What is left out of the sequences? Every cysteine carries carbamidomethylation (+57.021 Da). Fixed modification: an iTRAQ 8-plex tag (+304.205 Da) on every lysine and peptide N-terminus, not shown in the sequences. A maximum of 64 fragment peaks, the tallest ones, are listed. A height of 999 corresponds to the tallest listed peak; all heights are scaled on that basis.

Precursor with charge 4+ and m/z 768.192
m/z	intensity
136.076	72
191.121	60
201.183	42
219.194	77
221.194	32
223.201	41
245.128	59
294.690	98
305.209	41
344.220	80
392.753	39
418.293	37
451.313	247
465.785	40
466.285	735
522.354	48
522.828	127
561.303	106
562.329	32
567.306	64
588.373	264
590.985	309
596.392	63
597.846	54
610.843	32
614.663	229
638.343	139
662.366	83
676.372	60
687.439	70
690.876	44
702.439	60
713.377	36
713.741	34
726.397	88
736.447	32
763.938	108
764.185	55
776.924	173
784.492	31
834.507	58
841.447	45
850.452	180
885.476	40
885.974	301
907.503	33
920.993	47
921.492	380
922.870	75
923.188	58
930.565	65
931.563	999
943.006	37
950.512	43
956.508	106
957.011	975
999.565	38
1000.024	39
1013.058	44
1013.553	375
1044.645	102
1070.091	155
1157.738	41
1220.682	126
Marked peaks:
451.31: y1 +K
588.37: y2 +H
294.69: y2++
687.44: y3 +V
344.22: y3++
834.51: y4 +F
931.56: y5 +P
466.29: y5++
1044.65: y6 +L
522.83: y6++
1157.74: y7 +L
562.33: b4++
597.85: b5++ +A
662.37: b6++ +E
690.88: b7++ +G
726.40: b8++ +A
776.92: b9++ +T
850.45: b10++ +F
885.97: b11++ +A
921.49: b12++ +A
957.01: b13++ +A
1013.55: b14++ +L
1070.09: b15++ +L
841.45: b10-H2O++
763.94: p-NH3++++
245.13: int(PF)
305.21: intact tag
764.19: p-NH3++++ iso1
Assignment: EKEQAEGATFAAALLPFVHK
Match probability: 98%
Chemical formula: C120[13C]21H225N34[15N]3O38
Theoretical neutral mass: 3068.7427 Da
Matched intensity: 71%
Bond coverage: 16 of 19
Protein match: Uncharacterized protein (PTTT1_LOCUS39335, A0A8J9X6U3)
Residues: 290-309
Taxon: Phaeodactylum tricornutum
Precursor neutral mass: 3068.739 Da
Stretches of unproven order: E1-Q4

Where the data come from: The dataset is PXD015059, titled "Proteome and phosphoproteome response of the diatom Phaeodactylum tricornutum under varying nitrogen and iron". Sample: Phaeodactylum tricornutum. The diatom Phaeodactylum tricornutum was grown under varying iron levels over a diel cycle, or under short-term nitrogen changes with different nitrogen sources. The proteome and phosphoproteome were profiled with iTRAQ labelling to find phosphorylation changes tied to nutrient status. Sample conditions: material: cells. Digested with trypsin. Recorded on LTQ Orbitrap Velos.